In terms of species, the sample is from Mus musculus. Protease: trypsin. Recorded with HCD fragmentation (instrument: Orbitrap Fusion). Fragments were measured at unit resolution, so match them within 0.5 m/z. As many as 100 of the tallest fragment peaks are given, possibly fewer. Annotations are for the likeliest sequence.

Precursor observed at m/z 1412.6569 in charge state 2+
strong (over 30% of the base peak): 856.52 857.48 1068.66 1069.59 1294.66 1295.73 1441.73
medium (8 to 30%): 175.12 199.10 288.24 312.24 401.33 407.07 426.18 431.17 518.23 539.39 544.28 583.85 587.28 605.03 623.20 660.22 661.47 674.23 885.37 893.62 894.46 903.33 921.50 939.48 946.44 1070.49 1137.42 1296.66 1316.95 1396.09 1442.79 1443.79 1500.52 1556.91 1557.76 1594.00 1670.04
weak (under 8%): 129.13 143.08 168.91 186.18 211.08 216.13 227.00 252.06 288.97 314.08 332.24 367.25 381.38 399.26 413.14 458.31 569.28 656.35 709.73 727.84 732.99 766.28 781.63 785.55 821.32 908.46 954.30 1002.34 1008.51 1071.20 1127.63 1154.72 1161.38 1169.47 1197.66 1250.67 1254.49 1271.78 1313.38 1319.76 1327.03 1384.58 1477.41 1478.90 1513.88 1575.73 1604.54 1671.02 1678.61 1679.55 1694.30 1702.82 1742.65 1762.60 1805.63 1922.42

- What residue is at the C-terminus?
  R, that is, arginine.

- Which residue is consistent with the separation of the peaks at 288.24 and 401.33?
  They sit 113.09 apart, and that matches leucine or isoleucine (L/I) (residue mass 113.08).

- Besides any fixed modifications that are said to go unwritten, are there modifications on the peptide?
  Nope.

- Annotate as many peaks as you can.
  175.12 y1
288.24 y2
401.33 y3
407.07 b4
623.20 b6
660.22 y5
821.32 b8-NH3
856.52 y7
857.48 y7 iso1
921.50 b9-H2O
939.48 b9
1008.51 b10-H2O
1068.66 y9
1069.59 y9 iso1
1137.42 b11-H2O
1197.66 y10
1294.66 y11
1295.73 y11 iso1
1441.73 y12
1442.79 y12 iso1
1556.91 y13
1557.76 y13 iso1
1670.04 y14
1671.02 y14 iso1

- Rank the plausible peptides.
  STMSSESQTSELDFPEPDPVMQLLR (almost certain)

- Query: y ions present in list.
  y1, y2, y3, y5, y7, y9, y10, y11, y12, y13 and y14.

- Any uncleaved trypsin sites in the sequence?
  Zero missed sites.